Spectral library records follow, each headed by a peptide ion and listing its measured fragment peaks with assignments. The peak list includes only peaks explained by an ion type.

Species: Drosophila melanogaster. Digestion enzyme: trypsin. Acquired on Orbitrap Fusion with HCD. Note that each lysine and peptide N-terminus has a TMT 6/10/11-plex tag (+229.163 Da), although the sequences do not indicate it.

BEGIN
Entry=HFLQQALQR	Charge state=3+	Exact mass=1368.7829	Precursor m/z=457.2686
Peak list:
mass_to_charge=120.081 RelativeIntensity=0.44 id=imm(F)
mass_to_charge=158.093 RelativeIntensity=0.04 id=y1-NH3
mass_to_charge=175.119 RelativeIntensity=0.21 id=y1
mass_to_charge=184.119 RelativeIntensity=0.05 id=b1++
mass_to_charge=200.103 RelativeIntensity=0.02 id=internal-QA
mass_to_charge=230.171 RelativeIntensity=0.29 id=intact tag
mass_to_charge=242.150 RelativeIntensity=0.05 id=internal-LQ
mass_to_charge=257.125 RelativeIntensity=0.02 id=internal-QQ
mass_to_charge=257.653 RelativeIntensity=0.07 id=b2++
mass_to_charge=286.151 RelativeIntensity=0.13 id=y2-NH3
mass_to_charge=303.178 RelativeIntensity=0.10 id=y2
mass_to_charge=313.187 RelativeIntensity=0.04 id=internal-QAL
mass_to_charge=314.195 RelativeIntensity=0.02 id=b3++
mass_to_charge=328.162 RelativeIntensity=0.02 id=internal-QQA
mass_to_charge=339.235 RelativeIntensity=0.17 id=a1
mass_to_charge=367.229 RelativeIntensity=1.00 id=b1
mass_to_charge=378.224 RelativeIntensity=0.05 id=b4++
mass_to_charge=399.236 RelativeIntensity=0.04 id=y3-NH3
mass_to_charge=416.262 RelativeIntensity=0.14 id=y3
mass_to_charge=470.273 RelativeIntensity=0.02 id=y4-NH3
mass_to_charge=486.304 RelativeIntensity=0.15 id=a2
mass_to_charge=487.300 RelativeIntensity=0.28 id=y4
mass_to_charge=514.298 RelativeIntensity=0.61 id=b2
mass_to_charge=599.388 RelativeIntensity=0.05 id=a3
mass_to_charge=615.359 RelativeIntensity=0.22 id=y5
mass_to_charge=627.383 RelativeIntensity=0.20 id=b3
mass_to_charge=726.391 RelativeIntensity=0.17 id=y6-NH3
mass_to_charge=743.418 RelativeIntensity=0.14 id=y6
mass_to_charge=755.442 RelativeIntensity=0.05 id=b4
mass_to_charge=856.503 RelativeIntensity=0.02 id=y7
END
Conf.: high

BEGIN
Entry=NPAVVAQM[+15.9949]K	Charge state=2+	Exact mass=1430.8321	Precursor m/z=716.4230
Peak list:
mass_to_charge=230.170 RelativeIntensity=0.54 id=intact tag
mass_to_charge=268.165 RelativeIntensity=0.06 id=internal-PAV
mass_to_charge=316.217 RelativeIntensity=0.22 id=a1
mass_to_charge=344.212 RelativeIntensity=0.60 id=b1
mass_to_charge=367.233 RelativeIntensity=0.03 id=internal-PAVV
mass_to_charge=376.275 RelativeIntensity=0.14 id=y1
mass_to_charge=438.270 RelativeIntensity=0.02 id=internal-PAVVA
mass_to_charge=441.265 RelativeIntensity=0.07 id=b2
mass_to_charge=459.312 RelativeIntensity=0.15 id=y2-CH4SO
mass_to_charge=484.307 RelativeIntensity=0.07 id=a3
mass_to_charge=495.275 RelativeIntensity=0.03 id=b3-NH3
mass_to_charge=512.302 RelativeIntensity=0.24 id=b3
mass_to_charge=523.310 RelativeIntensity=0.02 id=y2
mass_to_charge=566.328 RelativeIntensity=0.02 id=internal-PAVVAQ
mass_to_charge=583.375 RelativeIntensity=0.09 id=a4
mass_to_charge=587.370 RelativeIntensity=0.13 id=y3-CH4SO
mass_to_charge=611.370 RelativeIntensity=0.30 id=b4
mass_to_charge=651.368 RelativeIntensity=0.03 id=y3
mass_to_charge=658.407 RelativeIntensity=0.25 id=y4-CH4SO
mass_to_charge=682.444 RelativeIntensity=0.06 id=a5
mass_to_charge=684.423 RelativeIntensity=1.00 id=parent-CH4SO++
mass_to_charge=710.438 RelativeIntensity=0.21 id=b5
mass_to_charge=722.406 RelativeIntensity=0.06 id=y4
mass_to_charge=757.475 RelativeIntensity=0.21 id=y5-CH4SO
mass_to_charge=781.475 RelativeIntensity=0.14 id=b6
mass_to_charge=821.473 RelativeIntensity=0.04 id=y5
mass_to_charge=856.544 RelativeIntensity=0.10 id=y6-CH4SO
mass_to_charge=881.539 RelativeIntensity=0.04 id=a7
mass_to_charge=909.534 RelativeIntensity=0.08 id=b7
mass_to_charge=920.541 RelativeIntensity=0.02 id=y6
mass_to_charge=927.581 RelativeIntensity=0.04 id=y7-CH4SO
mass_to_charge=992.573 RelativeIntensity=0.02 id=b8-CH4SO
mass_to_charge=1024.633 RelativeIntensity=0.36 id=y8-CH4SO
mass_to_charge=1088.630 RelativeIntensity=0.06 id=y8
END
Conf.: high